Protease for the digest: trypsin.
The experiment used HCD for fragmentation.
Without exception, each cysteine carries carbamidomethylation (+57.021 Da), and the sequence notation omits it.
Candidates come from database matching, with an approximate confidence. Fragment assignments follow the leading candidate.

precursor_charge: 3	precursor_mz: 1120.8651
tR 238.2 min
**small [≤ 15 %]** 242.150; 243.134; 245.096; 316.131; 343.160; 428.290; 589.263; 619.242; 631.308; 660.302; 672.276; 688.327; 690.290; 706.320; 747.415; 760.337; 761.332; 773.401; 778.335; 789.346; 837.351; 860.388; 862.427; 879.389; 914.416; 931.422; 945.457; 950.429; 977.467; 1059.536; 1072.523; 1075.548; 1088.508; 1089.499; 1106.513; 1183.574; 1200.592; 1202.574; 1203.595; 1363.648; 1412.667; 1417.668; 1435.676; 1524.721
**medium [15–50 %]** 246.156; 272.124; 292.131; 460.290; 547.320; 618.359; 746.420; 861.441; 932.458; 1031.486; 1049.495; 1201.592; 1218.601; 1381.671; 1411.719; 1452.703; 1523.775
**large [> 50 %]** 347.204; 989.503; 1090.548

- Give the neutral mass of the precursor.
  Multiplying (m/z − 1.00728) by 3 gives a neutral mass of 3359.573 Da.

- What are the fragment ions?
  246.156 [y_2 +AR], 347.204 [y_3 +T], 460.290 [y_4 +I], 547.320 [y_5 +S], 618.359 [y_6 +A], 746.420 [y_7 +Q], 861.441 [y_8 +D], 989.503 [y_10 +GA], 1090.548 [y_11 +T], 1218.601 [y_12 +Q], 1381.671 [y_13 +Y], 1452.703 [y_14 +A], 862.427 [y_17++ +AEA], 243.134 [b_2 +LE], 631.308 [b_5 +TTW], 778.335 [b_6 +M[+15.9949]], 879.389 [b_7 +T], 950.429 [b_8 +A], 1049.495 [b_9 +V], 1106.513 [b_10 +G], 1435.676 [b_13 +LSE], 1200.592 [y_12-H2O], 1363.648 [y_13-H2O], 760.337 [b_6-H2O], 1031.486 [b_9-H2O], 1088.508 [b_10-H2O], 1201.592 [b_11-H2O], 1417.668 [b_13-H2O], 272.124 [internal-AAE], 292.131 [internal-YQ], 343.160 [internal-AAEA]

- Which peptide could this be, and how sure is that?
  LETTWM[+15.9949]TAVGLSEMAAEAAYQTGADQASITAR
Conf.: confident
Next best: none

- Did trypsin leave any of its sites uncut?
  No.

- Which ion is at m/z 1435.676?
  m/z 1435.676, ion b_13, the first 13 residues (LETTWMTAVGLSE), charge 1+.

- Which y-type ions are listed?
  y2, y3, y4, y5, y6, y7, y8, y10, y11, y12, y13, y14 and y17.